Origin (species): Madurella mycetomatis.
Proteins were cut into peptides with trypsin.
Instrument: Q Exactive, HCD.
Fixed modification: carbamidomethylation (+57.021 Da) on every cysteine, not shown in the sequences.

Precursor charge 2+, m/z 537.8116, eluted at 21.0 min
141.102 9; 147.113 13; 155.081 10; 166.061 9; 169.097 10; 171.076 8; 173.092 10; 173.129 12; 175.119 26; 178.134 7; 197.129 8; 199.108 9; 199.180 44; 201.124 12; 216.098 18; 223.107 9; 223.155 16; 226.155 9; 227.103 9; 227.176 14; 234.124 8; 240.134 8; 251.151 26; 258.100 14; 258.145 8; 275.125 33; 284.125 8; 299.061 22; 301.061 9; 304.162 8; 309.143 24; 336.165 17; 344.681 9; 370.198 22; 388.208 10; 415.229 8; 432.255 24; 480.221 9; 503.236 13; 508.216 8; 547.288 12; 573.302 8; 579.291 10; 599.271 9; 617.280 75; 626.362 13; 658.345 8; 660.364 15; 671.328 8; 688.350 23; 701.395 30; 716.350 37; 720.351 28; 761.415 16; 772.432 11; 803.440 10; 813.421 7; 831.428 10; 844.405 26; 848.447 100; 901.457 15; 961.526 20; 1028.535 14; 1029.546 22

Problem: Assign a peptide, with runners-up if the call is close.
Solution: ILSTLDREK (almost certain, 99%)

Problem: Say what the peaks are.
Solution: y7 = 848.447, a2 = 199.180, y3 = 432.255, y8 = 961.526, y6 = 761.415, y5 = 660.364, b2 = 227.176, y1 = 147.113, y4 = 547.288, y7-NH3 = 831.428, y2-H2O = 258.145, y3-NH3 = 415.229

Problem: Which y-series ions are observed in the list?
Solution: y1, y3, y4, y5, y6, y7 and y8.

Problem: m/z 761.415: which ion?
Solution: Ion: y6. m/z: 761.415. Corresponds to the last 6 residues (TLDREK), charge 1+.

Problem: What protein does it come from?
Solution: 26S proteasome regulatory subunit 6B homolog (MMYC01_205740, A0A175W1H7), residues 115 to 123.